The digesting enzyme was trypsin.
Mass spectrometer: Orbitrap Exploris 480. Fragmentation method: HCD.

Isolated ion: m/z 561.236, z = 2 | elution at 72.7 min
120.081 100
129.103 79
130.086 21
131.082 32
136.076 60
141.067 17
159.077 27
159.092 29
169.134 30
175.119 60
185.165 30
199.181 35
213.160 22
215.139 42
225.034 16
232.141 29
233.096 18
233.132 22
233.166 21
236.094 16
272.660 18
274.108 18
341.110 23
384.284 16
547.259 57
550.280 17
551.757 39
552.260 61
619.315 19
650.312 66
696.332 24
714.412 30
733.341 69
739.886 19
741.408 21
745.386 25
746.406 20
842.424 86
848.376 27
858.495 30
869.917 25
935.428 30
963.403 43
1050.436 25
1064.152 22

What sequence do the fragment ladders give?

For the precursor at m/z 561.236 in charge state 2+, the neutral mass is 1120.457 Da.

y series | from C-terminus | start H2O + H+ (19.018):
y1 175.119: +156.101 = R
y2 232.141: +57.022 = G
y4 547.259: +315.118 = possibly E + W
y5 733.341: +186.082 = W
y6 848.376: +115.035 = D
y7 963.403: +115.027 = D
y8 1050.436: +87.033 = S
Gap between the last y ion and the whole peptide (MH+): 71.03 = A

b series read N-terminus first; origin at a proton (1.007):
b2 159.077: +158.070 = possibly A + S, or G + T
b3 274.108: +115.031 = D

The steps fix ASDDW<315.118>GR, where a mass stands for residues that they leave open.

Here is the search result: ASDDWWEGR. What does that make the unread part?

WE accounts for the 315.118 gap (calc. 315.122).
Whole peptide: calculated 1120.457 Da, measured 1120.457.

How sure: confident
Peaks accounted for: 131.08 a2; 141.07 b2-H2O; 159.08 b2; 159.09 imm(W); 175.12 y1; 232.14 y2; 274.11 b3; 547.26 y4; 733.34 y5; 848.38 y6; 963.40 y7; 1050.44 y8